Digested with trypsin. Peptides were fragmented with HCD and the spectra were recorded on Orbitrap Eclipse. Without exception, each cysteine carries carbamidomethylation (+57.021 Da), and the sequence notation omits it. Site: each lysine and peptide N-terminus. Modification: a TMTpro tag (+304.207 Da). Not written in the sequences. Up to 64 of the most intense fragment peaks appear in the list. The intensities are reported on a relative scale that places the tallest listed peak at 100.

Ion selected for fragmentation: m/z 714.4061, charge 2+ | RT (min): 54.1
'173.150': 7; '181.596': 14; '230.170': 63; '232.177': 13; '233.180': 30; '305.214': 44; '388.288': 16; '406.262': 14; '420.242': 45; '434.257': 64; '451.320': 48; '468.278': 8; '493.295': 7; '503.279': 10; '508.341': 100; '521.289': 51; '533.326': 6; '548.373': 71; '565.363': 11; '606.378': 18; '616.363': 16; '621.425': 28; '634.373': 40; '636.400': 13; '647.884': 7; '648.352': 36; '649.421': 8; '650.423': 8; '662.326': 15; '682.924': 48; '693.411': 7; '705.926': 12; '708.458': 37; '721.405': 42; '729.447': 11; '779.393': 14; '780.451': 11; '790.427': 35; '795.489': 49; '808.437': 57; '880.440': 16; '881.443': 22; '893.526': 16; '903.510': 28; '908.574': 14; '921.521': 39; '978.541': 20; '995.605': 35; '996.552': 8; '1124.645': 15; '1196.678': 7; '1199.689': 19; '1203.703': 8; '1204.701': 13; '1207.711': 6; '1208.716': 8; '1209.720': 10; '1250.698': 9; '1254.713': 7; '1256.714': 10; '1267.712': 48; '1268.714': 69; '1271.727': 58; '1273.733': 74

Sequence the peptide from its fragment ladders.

Neutral precursor mass: 1426.798 Da, from m/z 714.4061 at charge 2+.

The y ladder begins at 19.018 (water plus a proton) and is read from the C-terminus:
y1 451.320: +432.302 = K(+304.21)
y2 548.373: +97.053 = P
y3 649.421: +101.048 = T
From the final y ion to the full peptide (MH+): 778.38 = a gap that this step does not resolve

Series: b; read from: N-terminus; start: a proton (1.007):
b1 420.242: +419.235 = D with the terminal +304.21
b2 533.326: +113.084 = L/I
b3 648.352: +115.026 = D
b4 779.393: +131.041 = M
b5 880.440: +101.047 = T
Step from the last b ion to MH+ less water: 529.35 = a gap consistent with K(+304.21) + P

We match the spectrum to DIDMTPK, calculated mass 1426.799 Da. Caveat: nothing in these steps tells L from I.

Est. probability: 99%
Annotated peaks:
ion	m/z
y2	548.373
y1	451.320
b1	420.242
intact tag	305.214
b3	648.352
b5	880.440
b4	779.393
y3	649.421
b2	533.326